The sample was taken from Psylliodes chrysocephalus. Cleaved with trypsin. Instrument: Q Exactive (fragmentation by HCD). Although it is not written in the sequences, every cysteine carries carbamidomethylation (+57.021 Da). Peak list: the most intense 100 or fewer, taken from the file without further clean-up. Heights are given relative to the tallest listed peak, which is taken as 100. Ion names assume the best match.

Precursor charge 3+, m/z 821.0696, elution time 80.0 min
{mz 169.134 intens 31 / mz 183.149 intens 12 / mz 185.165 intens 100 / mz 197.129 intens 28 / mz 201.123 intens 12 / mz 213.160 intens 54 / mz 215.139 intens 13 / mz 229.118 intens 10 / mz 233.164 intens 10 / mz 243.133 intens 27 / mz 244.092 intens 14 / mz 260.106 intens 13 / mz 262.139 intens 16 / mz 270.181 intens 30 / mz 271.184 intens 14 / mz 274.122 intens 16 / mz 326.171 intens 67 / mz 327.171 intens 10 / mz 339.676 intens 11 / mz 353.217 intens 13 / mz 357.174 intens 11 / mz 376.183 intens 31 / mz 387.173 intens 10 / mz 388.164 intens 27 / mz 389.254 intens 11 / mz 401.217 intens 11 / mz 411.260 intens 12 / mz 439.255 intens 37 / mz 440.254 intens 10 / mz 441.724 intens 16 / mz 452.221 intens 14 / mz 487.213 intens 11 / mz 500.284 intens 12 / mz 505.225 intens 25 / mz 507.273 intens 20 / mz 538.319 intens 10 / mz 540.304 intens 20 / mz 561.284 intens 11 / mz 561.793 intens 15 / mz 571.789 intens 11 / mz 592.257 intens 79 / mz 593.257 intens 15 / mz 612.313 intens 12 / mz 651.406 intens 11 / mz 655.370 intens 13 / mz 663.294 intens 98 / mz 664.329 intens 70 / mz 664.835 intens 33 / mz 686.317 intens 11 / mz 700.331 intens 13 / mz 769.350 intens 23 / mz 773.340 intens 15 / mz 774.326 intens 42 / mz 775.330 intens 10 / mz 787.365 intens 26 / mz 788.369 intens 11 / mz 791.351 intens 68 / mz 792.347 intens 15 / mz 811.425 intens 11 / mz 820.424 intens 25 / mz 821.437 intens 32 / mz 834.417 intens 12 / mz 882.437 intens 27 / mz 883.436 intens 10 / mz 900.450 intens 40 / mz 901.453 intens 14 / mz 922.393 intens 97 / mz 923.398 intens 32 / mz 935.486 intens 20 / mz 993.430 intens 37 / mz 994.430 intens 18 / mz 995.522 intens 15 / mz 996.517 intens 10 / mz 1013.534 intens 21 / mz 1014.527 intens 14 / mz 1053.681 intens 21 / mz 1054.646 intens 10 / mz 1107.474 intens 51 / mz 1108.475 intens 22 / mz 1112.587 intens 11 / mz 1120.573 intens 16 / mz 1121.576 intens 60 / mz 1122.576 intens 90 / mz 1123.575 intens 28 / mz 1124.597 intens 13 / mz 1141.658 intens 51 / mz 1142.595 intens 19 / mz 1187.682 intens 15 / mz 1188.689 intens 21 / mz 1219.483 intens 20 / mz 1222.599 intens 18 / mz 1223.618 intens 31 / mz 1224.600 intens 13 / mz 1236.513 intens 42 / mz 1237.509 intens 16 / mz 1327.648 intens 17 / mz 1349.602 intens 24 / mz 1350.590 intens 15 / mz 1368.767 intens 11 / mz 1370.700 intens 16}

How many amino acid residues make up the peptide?
The peptide has 22 residues.

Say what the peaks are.
185.165 a2 | 213.160 b2 | 262.139 y2 | 326.171 int PVE | 327.171 int PVE iso1 | 357.174 int LEN | 376.183 y3 | 387.173 y7-18^2 | 439.255 int PVEI | 440.254 int PVEI iso1 | 487.213 y4-18 | 505.225 y4 | 538.319 b5 | 540.304 int PVEIT | 592.257 y5 | 593.257 y5 iso1 | 651.406 b6 | 663.294 y6 | 700.331 int PVEITC | 773.340 y7-18 | 774.326 y7-17 | 775.330 y7-17 iso1 | 791.351 y7 | 792.347 y7 iso1 | 922.393 y8 | 923.398 y8 iso1 | 993.430 y9 | 994.430 y9 iso1 | 1107.474 y10 | 1108.475 y10 iso1 | 1219.483 y11-17 | 1236.513 y11 | 1237.509 y11 iso1 | 1349.602 y12

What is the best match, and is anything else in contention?
IVPVEITCSLLENAMQASENDK (prob. 0.99)

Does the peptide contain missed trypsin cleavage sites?
No.